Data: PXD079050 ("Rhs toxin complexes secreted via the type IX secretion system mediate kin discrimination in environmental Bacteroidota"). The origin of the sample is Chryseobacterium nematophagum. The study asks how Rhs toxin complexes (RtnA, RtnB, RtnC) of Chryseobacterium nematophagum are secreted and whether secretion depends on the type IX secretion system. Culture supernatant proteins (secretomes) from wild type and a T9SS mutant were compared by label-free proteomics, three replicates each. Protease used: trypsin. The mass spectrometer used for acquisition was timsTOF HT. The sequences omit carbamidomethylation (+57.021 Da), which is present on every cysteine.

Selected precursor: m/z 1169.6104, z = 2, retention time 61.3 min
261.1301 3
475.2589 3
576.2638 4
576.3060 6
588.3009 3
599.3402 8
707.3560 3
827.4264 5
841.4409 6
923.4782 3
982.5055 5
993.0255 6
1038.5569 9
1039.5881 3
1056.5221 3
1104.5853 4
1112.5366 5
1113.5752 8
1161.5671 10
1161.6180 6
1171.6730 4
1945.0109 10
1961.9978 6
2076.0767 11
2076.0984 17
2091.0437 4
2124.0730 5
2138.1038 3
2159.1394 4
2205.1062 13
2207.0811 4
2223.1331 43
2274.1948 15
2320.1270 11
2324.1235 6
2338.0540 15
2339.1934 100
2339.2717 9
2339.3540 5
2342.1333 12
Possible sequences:
  VTIADVNQSN(deam)GVIHVVDTVLM(ox)P: favoured, 70%
Precursor neutral mass: 2337.206 Da
Annotation: {"475.26": "y4", "576.31": "y5", "599.34": "b6", "841.44": "b8", "923.48": "b18-H2O^2", "1038.56": "b20^2", "1945.01": "b19-H2O", "2076.10": "b20", "2159.14": "b21-CH4SO", "2205.11": "b21-H2O", "2223.13": "b21"}